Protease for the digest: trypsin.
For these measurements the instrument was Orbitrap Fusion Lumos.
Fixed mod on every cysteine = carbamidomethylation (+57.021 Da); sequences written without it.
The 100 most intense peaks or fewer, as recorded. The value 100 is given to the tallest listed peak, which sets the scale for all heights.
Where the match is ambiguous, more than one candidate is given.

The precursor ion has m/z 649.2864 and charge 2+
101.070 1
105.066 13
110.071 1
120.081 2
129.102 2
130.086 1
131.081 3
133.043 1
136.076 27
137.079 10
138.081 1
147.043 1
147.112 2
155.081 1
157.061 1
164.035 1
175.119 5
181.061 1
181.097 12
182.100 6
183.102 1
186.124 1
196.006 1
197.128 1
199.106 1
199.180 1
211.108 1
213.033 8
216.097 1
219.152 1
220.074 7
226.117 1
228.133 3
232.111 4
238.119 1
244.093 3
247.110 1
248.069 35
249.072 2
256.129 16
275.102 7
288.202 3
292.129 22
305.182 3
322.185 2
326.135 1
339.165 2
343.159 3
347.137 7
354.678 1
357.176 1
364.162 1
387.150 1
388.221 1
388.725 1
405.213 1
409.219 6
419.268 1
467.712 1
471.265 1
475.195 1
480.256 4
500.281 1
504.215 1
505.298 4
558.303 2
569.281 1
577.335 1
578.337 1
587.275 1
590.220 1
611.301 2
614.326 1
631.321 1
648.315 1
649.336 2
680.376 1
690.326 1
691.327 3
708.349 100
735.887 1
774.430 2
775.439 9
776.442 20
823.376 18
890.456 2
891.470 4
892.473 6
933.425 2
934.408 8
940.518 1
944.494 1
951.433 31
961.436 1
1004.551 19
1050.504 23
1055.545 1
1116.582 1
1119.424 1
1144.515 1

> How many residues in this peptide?
Peptide length = 11 residues.

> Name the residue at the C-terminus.
Arginine, symbol R.

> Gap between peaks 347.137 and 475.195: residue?
It works out to 128.058, which fits glutamine (Q) (residue mass 128.059).

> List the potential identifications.
1) SCVQDPMASFR | confident

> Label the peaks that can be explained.
175.119,y1
322.185,y2
409.219,y3
480.256,y4
611.301,y5
708.349,y6
354.678,y6(2+)
823.376,y7
951.433,y8
1050.504,y9
248.069,b2
347.137,b3
475.195,b4
590.220,b5
691.327,y6-NH3
933.425,y8-H2O
934.408,y8-NH3
467.712,y8-NH3(2+)
220.074,a2
216.097,internal-QD-CO
228.133,internal-VQ
244.093,internal-QD
343.159,internal-VQD
101.070,Imm-Q
120.081,Imm-F
133.043,Imm-C(cam)
249.072,b2 iso1

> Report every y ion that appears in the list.
y1, y2, y3, y4, y5, y6, y7, y8 and y9.